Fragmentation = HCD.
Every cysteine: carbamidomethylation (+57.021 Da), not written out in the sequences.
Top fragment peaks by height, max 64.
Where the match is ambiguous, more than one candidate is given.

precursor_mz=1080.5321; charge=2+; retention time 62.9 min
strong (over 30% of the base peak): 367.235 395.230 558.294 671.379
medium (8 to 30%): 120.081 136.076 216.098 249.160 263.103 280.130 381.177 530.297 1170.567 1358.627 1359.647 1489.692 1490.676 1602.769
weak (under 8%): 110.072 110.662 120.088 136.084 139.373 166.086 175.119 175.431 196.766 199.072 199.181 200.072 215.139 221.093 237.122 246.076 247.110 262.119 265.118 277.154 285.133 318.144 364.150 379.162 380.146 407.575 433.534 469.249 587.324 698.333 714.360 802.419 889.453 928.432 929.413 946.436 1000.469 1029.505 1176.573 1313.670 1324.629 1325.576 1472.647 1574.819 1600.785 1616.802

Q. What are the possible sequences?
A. [Gln->pyro-Glu]-QGLIYLMSTGLAHFTYTNF, very strong, 99%

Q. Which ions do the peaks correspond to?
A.
* 110.072 = Imm-H
* 120.081 = Imm-F
* 136.076 = Imm-Y
* 166.086 = y1+
* 216.098 = int. TN
* 249.160 = int. IY-CO
* 262.119 = y2-H2O+
* 263.103 = y2-NH3+
* 265.118 = b3-NH3+
* 277.154 = int. IY
* 280.130 = y2+
* 285.133 = int. HF
* 364.150 = y3-NH3+
* 367.235 = a4+
* 379.162 = int. YTN
* 381.177 = y3+
* 395.230 = b4+
* 530.297 = a5+
* 558.294 = b5+
* 671.379 = b6+
* 802.419 = b7+
* 889.453 = b8+
* 929.413 = y7+
* 1000.469 = y8+
* 1029.505 = b10-H2O+
* 1170.567 = y10+
* 1358.627 = y12+
* 1472.647 = y13-NH3+
* 1489.692 = y13+
* 1602.769 = y14+
* 1616.802 = b15+